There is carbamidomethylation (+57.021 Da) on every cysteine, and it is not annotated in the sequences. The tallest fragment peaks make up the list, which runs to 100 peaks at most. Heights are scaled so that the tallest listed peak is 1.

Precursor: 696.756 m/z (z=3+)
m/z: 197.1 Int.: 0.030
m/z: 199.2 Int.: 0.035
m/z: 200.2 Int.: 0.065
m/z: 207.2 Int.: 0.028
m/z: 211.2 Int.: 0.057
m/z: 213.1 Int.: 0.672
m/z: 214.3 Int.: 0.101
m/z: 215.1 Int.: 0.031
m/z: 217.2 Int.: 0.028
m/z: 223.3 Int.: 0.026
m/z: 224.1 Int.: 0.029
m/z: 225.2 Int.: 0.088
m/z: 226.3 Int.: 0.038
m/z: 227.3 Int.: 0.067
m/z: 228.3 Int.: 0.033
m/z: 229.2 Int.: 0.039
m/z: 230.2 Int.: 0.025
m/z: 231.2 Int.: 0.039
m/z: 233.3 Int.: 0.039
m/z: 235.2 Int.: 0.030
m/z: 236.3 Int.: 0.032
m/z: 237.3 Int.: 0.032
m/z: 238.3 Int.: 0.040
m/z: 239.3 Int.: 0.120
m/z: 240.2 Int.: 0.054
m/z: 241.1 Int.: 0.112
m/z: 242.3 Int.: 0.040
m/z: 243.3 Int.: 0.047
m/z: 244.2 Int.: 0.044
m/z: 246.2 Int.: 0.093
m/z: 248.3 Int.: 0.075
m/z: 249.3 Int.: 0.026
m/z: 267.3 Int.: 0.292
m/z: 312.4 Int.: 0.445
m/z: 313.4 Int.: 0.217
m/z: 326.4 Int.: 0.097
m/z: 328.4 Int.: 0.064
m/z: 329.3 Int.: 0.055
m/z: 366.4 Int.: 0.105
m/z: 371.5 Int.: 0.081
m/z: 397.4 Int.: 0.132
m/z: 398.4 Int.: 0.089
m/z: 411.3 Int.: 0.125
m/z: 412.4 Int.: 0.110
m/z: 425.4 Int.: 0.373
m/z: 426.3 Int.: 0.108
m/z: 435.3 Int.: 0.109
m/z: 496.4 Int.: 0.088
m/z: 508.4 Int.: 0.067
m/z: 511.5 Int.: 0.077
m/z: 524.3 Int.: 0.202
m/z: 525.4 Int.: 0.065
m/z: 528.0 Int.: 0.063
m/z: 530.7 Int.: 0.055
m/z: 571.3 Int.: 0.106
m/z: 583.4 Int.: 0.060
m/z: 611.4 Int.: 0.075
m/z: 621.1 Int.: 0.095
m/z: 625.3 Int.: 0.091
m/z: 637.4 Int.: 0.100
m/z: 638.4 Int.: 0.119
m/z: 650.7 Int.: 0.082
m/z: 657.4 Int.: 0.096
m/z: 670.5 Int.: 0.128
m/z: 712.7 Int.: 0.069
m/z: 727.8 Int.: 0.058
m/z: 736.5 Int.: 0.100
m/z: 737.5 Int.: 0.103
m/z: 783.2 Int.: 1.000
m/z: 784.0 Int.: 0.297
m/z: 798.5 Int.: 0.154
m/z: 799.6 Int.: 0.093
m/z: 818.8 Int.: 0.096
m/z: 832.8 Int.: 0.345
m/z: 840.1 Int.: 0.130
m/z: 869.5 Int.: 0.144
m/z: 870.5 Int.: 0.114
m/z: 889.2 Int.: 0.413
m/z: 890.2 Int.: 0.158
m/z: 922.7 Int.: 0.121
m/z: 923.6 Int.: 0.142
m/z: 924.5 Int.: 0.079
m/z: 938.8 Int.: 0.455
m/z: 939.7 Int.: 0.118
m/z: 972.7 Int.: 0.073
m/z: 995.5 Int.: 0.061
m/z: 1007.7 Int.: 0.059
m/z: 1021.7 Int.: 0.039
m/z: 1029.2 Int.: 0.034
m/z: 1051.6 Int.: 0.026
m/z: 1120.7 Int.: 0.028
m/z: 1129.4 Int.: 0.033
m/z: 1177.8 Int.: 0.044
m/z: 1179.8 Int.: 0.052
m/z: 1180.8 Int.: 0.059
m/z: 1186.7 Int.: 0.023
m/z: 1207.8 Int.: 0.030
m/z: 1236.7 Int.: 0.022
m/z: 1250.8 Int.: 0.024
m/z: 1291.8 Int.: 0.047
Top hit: VLVLVPTRELGIQVHSVTK (confidence 99%)
Calculated monoisotopic mass: 2087.2467 Da | Bond coverage: 11 of 18 | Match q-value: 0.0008 | Neutral mass: 2087.246 Da
Assignments:
  783.2 y14++
  213.1 b2
  938.8 y17++
  312.4 b3
  889.2 y16++
  425.4 b4
  832.8 y15++
  524.3 b5
  798.5 y7
  397.4 a4
  670.5 y6
  426.3 b4 isotope
  571.3 y5
  799.6 y7 isotope
  248.3 y2
  525.4 b5 isotope
  1007.7 b9
  1177.8 b11
  231.2 y2-NH3
  1120.7 b10

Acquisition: The sample was sourced from Gallus gallus. Protease used: trypsin. Measured on LTQ Orbitrap Velos. MS2 resolution: low (0.5 m/z tolerance).